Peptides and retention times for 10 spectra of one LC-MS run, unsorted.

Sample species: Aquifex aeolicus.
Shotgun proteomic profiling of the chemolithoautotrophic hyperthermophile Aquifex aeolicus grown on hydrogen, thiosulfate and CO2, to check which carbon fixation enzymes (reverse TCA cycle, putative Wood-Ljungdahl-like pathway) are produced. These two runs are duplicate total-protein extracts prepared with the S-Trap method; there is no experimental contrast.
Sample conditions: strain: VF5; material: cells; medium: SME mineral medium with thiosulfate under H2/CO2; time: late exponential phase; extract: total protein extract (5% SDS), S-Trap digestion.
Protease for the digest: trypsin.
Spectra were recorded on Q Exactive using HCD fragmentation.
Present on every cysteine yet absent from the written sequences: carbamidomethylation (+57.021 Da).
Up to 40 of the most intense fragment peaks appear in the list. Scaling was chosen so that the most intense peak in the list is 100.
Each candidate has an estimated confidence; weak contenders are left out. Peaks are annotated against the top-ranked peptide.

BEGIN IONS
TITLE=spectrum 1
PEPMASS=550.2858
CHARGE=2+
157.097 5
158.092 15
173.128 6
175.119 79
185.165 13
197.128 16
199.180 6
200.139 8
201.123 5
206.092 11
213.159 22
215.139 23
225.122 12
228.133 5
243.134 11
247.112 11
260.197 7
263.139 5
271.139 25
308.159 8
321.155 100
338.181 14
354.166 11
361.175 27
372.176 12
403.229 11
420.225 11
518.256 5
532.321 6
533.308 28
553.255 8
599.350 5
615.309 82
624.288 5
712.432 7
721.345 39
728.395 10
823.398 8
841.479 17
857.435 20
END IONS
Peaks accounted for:
* 175.12 = y1+ +R
* 403.23 = y3+ +VE
* 518.26 = y4+ +D
* 615.31 = y5+ +P
* 308.16 = y5++
* 728.40 = y6+ +I
* 857.44 = y7+ +E
* 243.13 = b2+ +EL
* 372.18 = b3+ +E
* 158.09 = y1-NH3+
* 225.12 = b2-H2O+
* 354.17 = b3-H2O+
* 215.14 = a2+
Peptide matches:
1. ELEIPDVER | confident
RT (min): 89.8

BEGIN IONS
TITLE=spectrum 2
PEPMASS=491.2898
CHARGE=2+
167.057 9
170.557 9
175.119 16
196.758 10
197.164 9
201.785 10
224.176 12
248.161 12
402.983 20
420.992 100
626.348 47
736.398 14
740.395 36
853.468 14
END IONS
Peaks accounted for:
* 626.35 = y6+
* 740.40 = y7+ +N
* 853.47 = y8+ +I
* 736.40 = b7+
* 224.18 = b2-H2O+
Peptide matches:
1. KINPPDAVK | confident
RT (min): 20.6

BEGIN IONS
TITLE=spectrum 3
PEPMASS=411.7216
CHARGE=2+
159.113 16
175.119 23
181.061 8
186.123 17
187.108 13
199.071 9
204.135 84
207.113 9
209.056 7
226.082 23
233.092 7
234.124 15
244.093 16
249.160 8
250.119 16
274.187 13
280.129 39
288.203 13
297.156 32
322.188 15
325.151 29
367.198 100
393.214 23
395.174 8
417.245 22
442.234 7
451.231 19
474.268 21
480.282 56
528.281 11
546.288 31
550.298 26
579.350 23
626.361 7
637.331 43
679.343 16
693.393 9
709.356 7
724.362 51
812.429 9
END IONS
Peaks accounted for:
* 204.14 = y2+ +GK
* 367.20 = y3+ +Y
* 480.28 = y4+ +L
* 579.35 = y5+ +V
* 693.39 = y6+ +N
* 244.09 = b2+ +EN
* 186.12 = y2-H2O+
* 187.11 = y2-NH3+
* 226.08 = b2-H2O+
* 325.15 = b3-H2O+
Peptide matches:
1. ENVLYGK | confident
RT (min): 30.5

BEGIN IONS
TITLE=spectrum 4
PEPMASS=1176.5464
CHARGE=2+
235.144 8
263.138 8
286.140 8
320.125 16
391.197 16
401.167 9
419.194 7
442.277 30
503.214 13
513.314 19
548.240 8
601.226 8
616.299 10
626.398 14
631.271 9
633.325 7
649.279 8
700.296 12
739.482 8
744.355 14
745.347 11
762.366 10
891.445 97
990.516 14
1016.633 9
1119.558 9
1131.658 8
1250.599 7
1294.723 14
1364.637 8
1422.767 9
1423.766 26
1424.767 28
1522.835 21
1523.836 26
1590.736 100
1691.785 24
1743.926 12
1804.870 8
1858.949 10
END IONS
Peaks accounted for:
* 891.45 = y7+
* 990.52 = y8+ +V
* 1119.56 = y9+ +E
* 1250.60 = y10+ +M
* 1364.64 = y11+ +N
* 1590.74 = y13+ +PE
* 1691.79 = y14+ +T
* 1804.87 = y15+ +L
* 320.13 = b3+ +FDG
* 419.19 = b4+ +V
* 548.24 = b5+ +E
* 762.37 = b7+ +LT
* 744.36 = b7-H2O+
* 391.20 = a4+
* 286.14 = int. GVE
* 401.17 = int. DGVE
* 503.21 = int. PFEE
* 601.23 = int. PENME
* 616.30 = int. PFEEL
* 700.30 = int. PENMEV
Peptide matches:
1. FDGVELTPENMEVPFEELEK | confident
Likely interfering peptide: VYTEDGYVEYDYLILAPGIR (2+), giving b2+ 263.14, y4+ 442.28, y5+ 513.31, y6+ 626.40, y7+ 739.48, y12+ 1422.77
RT (min): 140.5

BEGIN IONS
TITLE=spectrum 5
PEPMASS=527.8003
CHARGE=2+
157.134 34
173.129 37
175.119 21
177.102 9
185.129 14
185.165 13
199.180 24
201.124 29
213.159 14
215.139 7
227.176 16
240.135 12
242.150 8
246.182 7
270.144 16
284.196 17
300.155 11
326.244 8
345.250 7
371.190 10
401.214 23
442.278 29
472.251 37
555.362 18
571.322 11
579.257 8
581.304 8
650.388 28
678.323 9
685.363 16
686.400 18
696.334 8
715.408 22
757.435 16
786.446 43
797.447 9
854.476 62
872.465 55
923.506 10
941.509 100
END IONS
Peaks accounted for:
* 246.18 = y2+ +VK
* 345.25 = y3+ +V
* 650.39 = y6+ +GTF
* 854.48 = y8+ +GF
* 941.51 = y9+ +S
* 201.12 = b2+ +IS
* 923.51 = y9-H2O+
* 240.14 = b3-H2O+
* 173.13 = a2+
Peptide matches:
1. ISGFGTFVVK | confident
Likely interfering peptide: AIDAMIPIGR (2+), giving y1+ 175.12, b2+ 185.13, b3+ 300.16, b4+ 371.19, y4+ 442.28, y5+ 555.36, y6+ 686.40, y7+ 757.44, y8+ 872.47
RT (min): 103.6

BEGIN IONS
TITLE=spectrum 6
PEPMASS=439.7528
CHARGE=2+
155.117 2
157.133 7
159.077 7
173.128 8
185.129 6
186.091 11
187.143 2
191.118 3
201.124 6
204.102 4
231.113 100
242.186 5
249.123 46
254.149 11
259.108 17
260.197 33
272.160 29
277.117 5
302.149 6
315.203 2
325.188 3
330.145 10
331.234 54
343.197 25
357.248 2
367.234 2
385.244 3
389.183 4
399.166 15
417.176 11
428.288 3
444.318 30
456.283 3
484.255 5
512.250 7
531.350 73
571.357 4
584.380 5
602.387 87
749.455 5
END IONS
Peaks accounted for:
* 260.20 = y2+ +LK
* 331.23 = y3+ +A
* 444.32 = y4+ +I
* 531.35 = y5+ +S
* 602.39 = y6+ +A
* 749.46 = y7+ +F
* 277.12 = b2+ +EF
* 242.19 = y2-H2O+
* 584.38 = y6-H2O+
* 259.11 = b2-H2O+
* 330.15 = b3-H2O+
* 417.18 = b4-H2O+
* 249.12 = a2+
* 157.13 = int. IA-CO
* 159.08 = int. AS
* 173.13 = int. SI-CO
* 185.13 = int. IA
* 201.12 = int. SI
* 254.15 = int. ASI-H2O
* 272.16 = int. ASI
* 343.20 = int. ASIA
* 385.24 = int. SIAL
Peptide matches:
1. EFASIALK | confident
RT (min): 77.0

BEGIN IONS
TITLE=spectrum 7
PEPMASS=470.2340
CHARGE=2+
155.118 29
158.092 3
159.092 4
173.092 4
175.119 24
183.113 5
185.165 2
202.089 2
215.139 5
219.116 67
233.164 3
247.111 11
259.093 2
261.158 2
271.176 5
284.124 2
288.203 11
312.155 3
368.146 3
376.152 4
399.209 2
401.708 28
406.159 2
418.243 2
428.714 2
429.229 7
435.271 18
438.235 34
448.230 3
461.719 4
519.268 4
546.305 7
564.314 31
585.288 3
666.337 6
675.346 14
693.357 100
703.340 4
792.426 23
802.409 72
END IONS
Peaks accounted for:
* 175.12 = y1+ +R
* 288.20 = y2+ +I
* 435.27 = y3+ +F
* 564.31 = y4+ +E
* 693.36 = y5+ +E
* 792.43 = y6+ +V
* 247.11 = b2+ +M(ox)V
* 376.15 = b3+ +E
* 158.09 = y1-NH3+
* 271.18 = y2-NH3+
* 418.24 = y3-NH3+
* 546.31 = y4-H2O+
* 675.35 = y5-H2O+
* 183.11 = b2-CH4SO+
* 312.16 = b3-CH4SO+
* 219.12 = a2+
* 438.24 = parent-CH4SO++
* 461.72 = parent-NH3++
* 233.16 = int. FI-CO
* 259.09 = int. EE
* 261.16 = int. FI
* 406.16 = int. EEF
Peptide matches:
1. M(ox)VEEFIR | confident
RT (min): 66.3

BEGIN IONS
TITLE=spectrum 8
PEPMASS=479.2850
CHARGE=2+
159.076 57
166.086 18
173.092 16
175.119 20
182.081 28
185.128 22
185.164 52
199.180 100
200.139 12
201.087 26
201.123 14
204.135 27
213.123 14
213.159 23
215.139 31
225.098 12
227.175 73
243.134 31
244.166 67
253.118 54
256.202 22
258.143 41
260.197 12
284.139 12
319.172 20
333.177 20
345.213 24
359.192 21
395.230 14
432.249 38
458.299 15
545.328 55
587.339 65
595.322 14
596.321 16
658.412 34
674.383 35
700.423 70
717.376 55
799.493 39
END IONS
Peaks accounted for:
* 244.17 = y2+ +PK
* 345.21 = y3+ +T
* 458.30 = y4+ +I
* 587.34 = y5+ +E
* 700.42 = y6+ +I
* 799.49 = y7+ +V
* 159.08 = b2+ +SA
* 258.14 = b3+ +V
Peptide matches:
1. SAVIEITPK | confident
RT (min): 58.6

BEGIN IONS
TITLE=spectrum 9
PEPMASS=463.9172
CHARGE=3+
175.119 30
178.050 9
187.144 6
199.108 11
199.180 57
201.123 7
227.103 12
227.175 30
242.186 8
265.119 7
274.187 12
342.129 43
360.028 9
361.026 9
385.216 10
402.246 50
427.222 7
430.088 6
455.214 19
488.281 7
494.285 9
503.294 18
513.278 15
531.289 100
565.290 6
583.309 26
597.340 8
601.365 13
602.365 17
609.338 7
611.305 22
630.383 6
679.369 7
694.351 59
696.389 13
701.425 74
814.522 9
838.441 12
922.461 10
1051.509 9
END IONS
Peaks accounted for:
* 175.12 = y1+ +R
* 274.19 = y2+ +V
* 402.25 = y3+ +Q
* 531.29 = y4+ +E
* 694.35 = y5+ +Y
* 922.46 = y7+ +DL
* 1051.51 = y8+ +E
* 242.19 = b2+ +IK
* 583.31 = b5+ +PED
* 696.39 = b6+ +L
* 385.22 = y3-NH3+
* 513.28 = y4-H2O+
* 679.37 = b6-NH3+
* 199.11 = int. PE-CO
* 227.10 = int. PE
* 342.13 = int. PED
* 455.21 = int. PEDL
Peptide matches:
1. IKPEDLYEQVR | confident
RT (min): 84.3

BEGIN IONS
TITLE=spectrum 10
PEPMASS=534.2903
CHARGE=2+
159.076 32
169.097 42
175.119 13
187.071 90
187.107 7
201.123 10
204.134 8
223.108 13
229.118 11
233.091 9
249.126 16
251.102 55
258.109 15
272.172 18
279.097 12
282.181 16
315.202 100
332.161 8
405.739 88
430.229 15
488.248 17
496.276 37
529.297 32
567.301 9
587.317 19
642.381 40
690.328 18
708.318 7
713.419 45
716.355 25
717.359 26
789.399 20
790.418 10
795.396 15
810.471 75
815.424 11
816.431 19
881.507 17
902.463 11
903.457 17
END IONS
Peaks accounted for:
* 315.20 = y3+ +PAK
* 430.23 = y4+ +D
* 529.30 = y5+ +V
* 642.38 = y6+ +I
* 713.42 = y7+ +A
* 810.47 = y8+ +P
* 405.74 = y8++
* 881.51 = y9+ +A
* 187.07 = b2+ +GE
* 258.11 = b3+ +A
* 201.12 = y2-NH3+
* 903.46 = b10-H2O+
* 159.08 = a2+
* 169.10 = int. AP
* 282.18 = int. PAI
* 496.28 = int. PAIVD
Peptide matches:
1. GEAPAIVDPAK | confident
Likely interfering peptide: YSVEVSPER (2+), giving y1+ 175.12, b2+ 251.10, y4+ 488.25, y5+ 587.32, y6+ 716.36, y7+ 815.42, y8+ 902.46
RT (min): 51.7